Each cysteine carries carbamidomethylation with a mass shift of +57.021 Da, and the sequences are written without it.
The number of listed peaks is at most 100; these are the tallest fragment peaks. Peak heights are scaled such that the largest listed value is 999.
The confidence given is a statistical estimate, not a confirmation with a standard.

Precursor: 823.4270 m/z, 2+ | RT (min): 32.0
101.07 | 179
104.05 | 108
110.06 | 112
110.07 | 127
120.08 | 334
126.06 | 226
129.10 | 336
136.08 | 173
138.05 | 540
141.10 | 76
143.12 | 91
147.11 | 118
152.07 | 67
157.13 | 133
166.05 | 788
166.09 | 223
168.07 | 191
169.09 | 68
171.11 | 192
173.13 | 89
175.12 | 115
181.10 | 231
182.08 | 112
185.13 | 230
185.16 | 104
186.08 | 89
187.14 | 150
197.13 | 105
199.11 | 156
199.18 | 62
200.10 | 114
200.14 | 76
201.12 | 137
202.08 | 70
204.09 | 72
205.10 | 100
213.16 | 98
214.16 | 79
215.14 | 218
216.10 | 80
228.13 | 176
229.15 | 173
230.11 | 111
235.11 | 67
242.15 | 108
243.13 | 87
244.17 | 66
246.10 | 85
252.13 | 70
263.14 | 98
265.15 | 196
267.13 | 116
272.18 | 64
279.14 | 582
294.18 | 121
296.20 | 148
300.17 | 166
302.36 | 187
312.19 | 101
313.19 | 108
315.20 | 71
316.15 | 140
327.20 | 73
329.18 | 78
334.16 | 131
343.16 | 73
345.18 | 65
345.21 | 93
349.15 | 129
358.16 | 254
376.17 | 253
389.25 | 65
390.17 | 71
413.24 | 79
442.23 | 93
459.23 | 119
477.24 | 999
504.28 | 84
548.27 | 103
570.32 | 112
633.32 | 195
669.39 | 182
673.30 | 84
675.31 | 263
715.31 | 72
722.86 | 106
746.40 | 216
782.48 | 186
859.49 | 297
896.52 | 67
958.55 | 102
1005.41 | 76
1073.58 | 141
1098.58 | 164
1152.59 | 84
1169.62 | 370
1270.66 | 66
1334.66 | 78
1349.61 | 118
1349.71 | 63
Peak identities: 166.05: y1 +M[Oxidation], 279.14: y2 +L, 477.24: y4 +PT, 548.27: y5 +A, 570.32: b5, 669.39: b6 +V, 782.48: b7 +I, 896.52: b8 +N, 1098.58: b10 +SD, 1169.62: b11 +A, 215.14: y2-CH4SO, 413.24: y4-CH4SO, 459.23: y4-H2O, 1152.59: b11-NH3, 1349.71: b13-H2O, 294.18: PTL-H2O internal, 312.19: PTL internal, 327.20: VNL internal, 343.16: NLD internal, 442.23: VNLD internal, 104.05: Imm-M
Likeliest peptide: KVNLDVINSDAPTLM[Oxidation]
ID confidence: almost certain, 99%
Other possibilities: none in contention
PTMs: oxidation on M15
Mass error: +0.1 ppm
Order not shown by the fragments: K1-D5, S9-D10, P12-T13

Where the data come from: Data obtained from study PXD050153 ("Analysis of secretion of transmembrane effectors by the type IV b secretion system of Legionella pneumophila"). Species: Legionella pneumophila. The digest was prepared with trypsin. Tandem mass spectra were obtained on Q Exactive by means of HCD fragmentation.